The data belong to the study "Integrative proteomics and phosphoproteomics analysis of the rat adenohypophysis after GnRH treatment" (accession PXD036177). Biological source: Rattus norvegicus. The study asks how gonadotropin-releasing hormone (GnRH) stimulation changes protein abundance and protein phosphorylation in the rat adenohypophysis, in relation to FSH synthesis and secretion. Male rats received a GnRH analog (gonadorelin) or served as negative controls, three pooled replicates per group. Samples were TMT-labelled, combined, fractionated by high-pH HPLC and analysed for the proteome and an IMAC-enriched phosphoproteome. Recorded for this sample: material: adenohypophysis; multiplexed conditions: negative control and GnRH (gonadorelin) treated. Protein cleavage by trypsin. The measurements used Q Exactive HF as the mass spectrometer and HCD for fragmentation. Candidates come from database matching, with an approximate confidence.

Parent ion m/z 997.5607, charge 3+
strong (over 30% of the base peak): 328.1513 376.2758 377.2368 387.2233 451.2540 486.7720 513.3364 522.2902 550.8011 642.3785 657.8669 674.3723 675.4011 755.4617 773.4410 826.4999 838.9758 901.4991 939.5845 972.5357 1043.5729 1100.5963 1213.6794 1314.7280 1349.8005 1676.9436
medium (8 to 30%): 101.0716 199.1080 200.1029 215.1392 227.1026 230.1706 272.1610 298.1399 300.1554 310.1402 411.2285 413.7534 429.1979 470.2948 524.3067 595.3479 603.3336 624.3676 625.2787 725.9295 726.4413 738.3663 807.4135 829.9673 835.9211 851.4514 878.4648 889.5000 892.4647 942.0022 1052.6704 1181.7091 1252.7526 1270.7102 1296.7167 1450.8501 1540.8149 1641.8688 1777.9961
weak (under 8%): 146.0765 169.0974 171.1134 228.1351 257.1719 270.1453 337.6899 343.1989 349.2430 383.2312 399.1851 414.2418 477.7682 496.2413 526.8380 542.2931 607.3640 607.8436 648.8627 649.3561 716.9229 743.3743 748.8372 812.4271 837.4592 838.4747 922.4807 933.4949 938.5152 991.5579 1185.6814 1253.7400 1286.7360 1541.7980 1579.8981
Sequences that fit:
- (tmt)-FPEAVQAAGLTPETPAEILALEHK(tmt) (prob. 99%)
Modified residues: a TMT 6/10/11-plex tag on the N-terminus and a TMT 6/10/11-plex tag on K24 | Theoretical neutral mass: 2989.6530 Da | Precursor error: +2.4 ppm | Matched intensity: 74% | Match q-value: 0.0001 | Source protein: Threonine synthase-like 2 (Thnsl2, Q5M7T9) | Position in protein: 425-448 | Organism: Rattus norvegicus | Neutral mass: 2989.660 Da | Order not shown by the fragments: P2-E3
Peak assignments: 376.28 is y1 +K(tmt) | 513.34 is y2 +H | 257.17 is y2²⁺ | 642.38 is y3 +E | 755.46 is y4 +L | 826.50 is y5 +A | 413.75 is y5²⁺ | 939.58 is y6 +L | 470.29 is y6²⁺ | 1052.67 is y7 +I | 526.84 is y7²⁺ | 1181.71 is y8 +E | 1252.75 is y9 +A | 1349.80 is y10 +P | 675.40 is y10²⁺ | 1450.85 is y11 +T | 725.93 is y11²⁺ | 1579.90 is y12 +E | 1676.94 is y13 +P | 838.98 is y13²⁺ | 1778.00 is y14 +T | 889.50 is y14²⁺ | 377.24 is b1 +(tmt)-F | 603.33 is b3 +PE | 674.37 is b4 +A | 773.44 is b5 +V | 901.50 is b6 +Q | 972.54 is b7 +A | 1043.57 is b8 +A | 1100.60 is b9 +G | 1213.68 is b10 +L | 1314.73 is b11 +T | 1540.81 is b13 +PE | 1641.87 is b14 +T | 624.37 is y3-H2O | 716.92 is y11-H2O²⁺ | 829.97 is y13-H2O²⁺ | 1296.72 is b11-H2O | 349.24 is a1 | 1185.68 is a10 | 1286.74 is a11 | 991.56 is p-H2O³⁺ | 169.10 is internal-PA | 171.11 is internal-AV | 199.11 is internal-TP | 200.10 is internal-QA | 215.14 is internal-LT | 227.10 is internal-PE | 228.14 is internal-VQ | 270.15 is internal-TPA | 272.16 is internal-GLT | 298.14 is internal-PEA | 300.16 is internal-EAV | 310.14 is internal-TPE-H2O | 328.15 is internal-TPE | 343.20 is internal-AGLT | 399.19 is internal-ETPA | 429.20 is internal-TPET | 496.24 is internal-PETPA | 524.31 is internal-PAEIL | 595.35 is internal-PAEILA | 101.07 is imm(Q) | 230.17 is intact tag